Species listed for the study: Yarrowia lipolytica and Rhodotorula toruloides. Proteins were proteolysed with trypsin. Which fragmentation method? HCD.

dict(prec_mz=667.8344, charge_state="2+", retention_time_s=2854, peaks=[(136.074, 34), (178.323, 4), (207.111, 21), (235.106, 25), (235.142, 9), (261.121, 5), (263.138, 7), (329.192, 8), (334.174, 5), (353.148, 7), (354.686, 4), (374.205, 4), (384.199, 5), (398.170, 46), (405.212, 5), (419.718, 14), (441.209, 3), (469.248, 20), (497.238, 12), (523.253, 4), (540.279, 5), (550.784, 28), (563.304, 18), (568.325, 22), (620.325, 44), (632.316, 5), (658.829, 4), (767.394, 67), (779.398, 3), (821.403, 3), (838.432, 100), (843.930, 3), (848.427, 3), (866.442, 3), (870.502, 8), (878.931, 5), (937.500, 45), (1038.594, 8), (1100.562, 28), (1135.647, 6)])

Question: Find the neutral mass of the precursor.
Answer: (m/z − 1.00728) × 2 = 1333.654 Da.

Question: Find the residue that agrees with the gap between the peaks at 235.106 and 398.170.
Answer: Delta = 163.064; match: tyrosine (Y) (residue mass 163.063).

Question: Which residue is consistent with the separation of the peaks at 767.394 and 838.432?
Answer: The two peaks differ by 71.038; this matches alanine (A), residue mass 71.037.

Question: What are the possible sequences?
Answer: AYYVAFGPHGPR, almost certain, 99%

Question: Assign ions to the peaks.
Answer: 838.432 [y8], 767.394 [y7], 398.170 [b3], 937.500 [y9], 620.325 [y6], 136.074 [imm Y], 550.784 [y10 2+], 1100.562 [y10], 235.106 [b2], 207.111 [a2], 469.248 [y9 2+], 563.304 [y5], 419.718 [y8 2+], 497.238 [b4], 235.142 [internal YV-CO], 329.192 [y3], 263.138 [internal YV], 384.199 [y7 2+], 334.174 [internal YVA], 632.316 [y11 2+], 658.829 [p-H2O 2+], 821.403 [y8-NH3]

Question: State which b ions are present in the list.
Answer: b2, b3 and b4.

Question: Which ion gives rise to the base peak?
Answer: For m/z 838.432, the assignment is y8: the last 8 residues (AFGPHGPR), charge 1+.

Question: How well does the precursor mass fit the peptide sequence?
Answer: Calculated m/z 667.8357 implies an error of -1.9 ppm.